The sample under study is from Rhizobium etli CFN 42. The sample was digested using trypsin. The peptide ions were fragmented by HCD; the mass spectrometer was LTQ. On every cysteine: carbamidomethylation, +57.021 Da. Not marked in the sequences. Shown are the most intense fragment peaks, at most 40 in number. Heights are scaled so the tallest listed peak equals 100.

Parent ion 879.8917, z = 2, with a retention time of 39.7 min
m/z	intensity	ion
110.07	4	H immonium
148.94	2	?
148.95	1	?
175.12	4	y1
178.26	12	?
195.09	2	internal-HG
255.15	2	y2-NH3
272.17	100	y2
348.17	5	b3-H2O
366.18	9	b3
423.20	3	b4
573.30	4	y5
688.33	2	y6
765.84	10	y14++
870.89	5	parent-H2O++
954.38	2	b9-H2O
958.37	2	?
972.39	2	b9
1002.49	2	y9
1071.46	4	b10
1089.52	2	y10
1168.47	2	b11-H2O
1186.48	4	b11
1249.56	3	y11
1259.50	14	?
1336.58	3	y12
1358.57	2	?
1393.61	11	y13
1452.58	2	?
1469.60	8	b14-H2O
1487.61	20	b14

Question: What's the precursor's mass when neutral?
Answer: 1757.769 Da [(m/z − 1.00728) × 2].

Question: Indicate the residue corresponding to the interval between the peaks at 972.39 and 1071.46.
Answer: Here the gap is 99.07, a match for valine (V) with its residue mass of 99.07.

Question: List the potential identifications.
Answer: EVHGSCSSQVDSVDPR
Match confidence: 99%